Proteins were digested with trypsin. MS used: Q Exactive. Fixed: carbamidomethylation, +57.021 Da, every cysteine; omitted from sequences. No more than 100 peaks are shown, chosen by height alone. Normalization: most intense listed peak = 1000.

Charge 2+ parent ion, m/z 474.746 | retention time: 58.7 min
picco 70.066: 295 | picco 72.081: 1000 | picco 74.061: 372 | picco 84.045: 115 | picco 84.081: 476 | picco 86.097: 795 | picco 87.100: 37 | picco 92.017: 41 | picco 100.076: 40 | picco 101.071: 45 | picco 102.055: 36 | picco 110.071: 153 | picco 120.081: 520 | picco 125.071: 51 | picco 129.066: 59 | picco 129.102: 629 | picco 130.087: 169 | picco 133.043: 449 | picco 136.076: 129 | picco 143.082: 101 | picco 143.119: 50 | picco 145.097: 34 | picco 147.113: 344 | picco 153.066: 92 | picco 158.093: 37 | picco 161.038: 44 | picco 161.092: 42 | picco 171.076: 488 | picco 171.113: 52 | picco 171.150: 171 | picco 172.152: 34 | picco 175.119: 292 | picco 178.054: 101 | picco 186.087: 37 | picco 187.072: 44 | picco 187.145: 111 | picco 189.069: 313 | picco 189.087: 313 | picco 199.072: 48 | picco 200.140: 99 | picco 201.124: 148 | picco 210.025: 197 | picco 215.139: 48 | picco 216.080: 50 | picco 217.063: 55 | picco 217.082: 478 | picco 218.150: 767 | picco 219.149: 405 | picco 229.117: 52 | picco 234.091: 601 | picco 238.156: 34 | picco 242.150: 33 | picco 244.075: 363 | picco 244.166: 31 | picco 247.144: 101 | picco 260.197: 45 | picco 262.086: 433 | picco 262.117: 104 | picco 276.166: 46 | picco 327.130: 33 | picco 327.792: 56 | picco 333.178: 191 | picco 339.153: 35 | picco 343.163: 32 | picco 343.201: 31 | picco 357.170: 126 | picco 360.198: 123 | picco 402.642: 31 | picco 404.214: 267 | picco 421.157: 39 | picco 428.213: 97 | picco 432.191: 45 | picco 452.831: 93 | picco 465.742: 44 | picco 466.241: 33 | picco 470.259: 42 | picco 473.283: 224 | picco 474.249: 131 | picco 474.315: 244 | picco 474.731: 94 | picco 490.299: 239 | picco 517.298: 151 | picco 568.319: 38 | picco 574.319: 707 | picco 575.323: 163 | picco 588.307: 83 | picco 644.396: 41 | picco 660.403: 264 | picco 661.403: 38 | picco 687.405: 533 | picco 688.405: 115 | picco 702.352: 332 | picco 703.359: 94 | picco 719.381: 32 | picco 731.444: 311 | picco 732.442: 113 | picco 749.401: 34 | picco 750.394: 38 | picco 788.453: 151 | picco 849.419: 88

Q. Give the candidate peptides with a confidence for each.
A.
1. CTLGIADAK (confident, 99%)

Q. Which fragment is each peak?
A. 147.113 (y1 +K); 218.150 (y2 +A); 333.178 (y3 +D); 404.214 (y4 +A); 517.298 (y5 +I); 574.319 (y6 +G); 687.405 (y7 +L); 788.453 (y8 +T); 262.086 (b2 +CT); 432.191 (b4 +LG); 129.102 (y1-H2O); 130.087 (y1-NH3); 200.140 (y2-H2O); 201.124 (y2-NH3); 244.075 (b2-H2O); 133.043 (a1); 234.091 (a2); 465.742 (prec-H2O++); 242.150 (internal GIA); 74.061 (imm. T); 84.081 (imm. K-NH3); 86.097 (imm. L/I); 87.100 (imm. L/I 13C); 466.241 (prec-H2O++ 13C); 575.323 (y6 13C); 688.405 (y7 13C)